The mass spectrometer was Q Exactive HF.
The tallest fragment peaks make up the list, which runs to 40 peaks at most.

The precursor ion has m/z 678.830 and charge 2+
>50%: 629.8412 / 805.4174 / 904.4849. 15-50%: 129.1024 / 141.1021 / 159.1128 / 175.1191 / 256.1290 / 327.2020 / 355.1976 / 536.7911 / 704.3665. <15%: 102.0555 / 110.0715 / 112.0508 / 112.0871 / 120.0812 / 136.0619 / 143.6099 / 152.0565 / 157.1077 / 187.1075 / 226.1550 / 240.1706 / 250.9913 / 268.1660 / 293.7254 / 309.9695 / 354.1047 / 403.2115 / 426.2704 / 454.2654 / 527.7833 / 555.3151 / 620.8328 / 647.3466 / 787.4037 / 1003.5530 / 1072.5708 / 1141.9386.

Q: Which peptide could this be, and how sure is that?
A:
1) SVS[Phospho]VVTGSEQKR: confident, 99%

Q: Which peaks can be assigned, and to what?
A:
y(1) 175.1191
y(5) 647.3466
y(6) 704.3665
y(7) 805.4174
y(7)^2+ 403.2115
y(8) 904.4849
y(9) 1003.5530
b(2) 187.1075
b(3) 354.1047
y(1)-H2O 157.1077
y(7)-H2O 787.4037
y(10)-H3PO4 1072.5708
y(10)-H3PO4^2+ 536.7911
b(3)-H3PO4 256.1290
b(4)-H3PO4 355.1976
b(5)-H3PO4 454.2654
b(6)-H3PO4 555.3151
a(2) 159.1128
prec-H3PO4^2+ 629.8412
E immonium 102.0555
R-NH3 immonium 112.0871

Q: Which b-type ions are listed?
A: b2 and b3.

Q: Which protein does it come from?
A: Centrosomal protein of 131 kDa (CEP131, Q9UPN4), residues 45 to 56.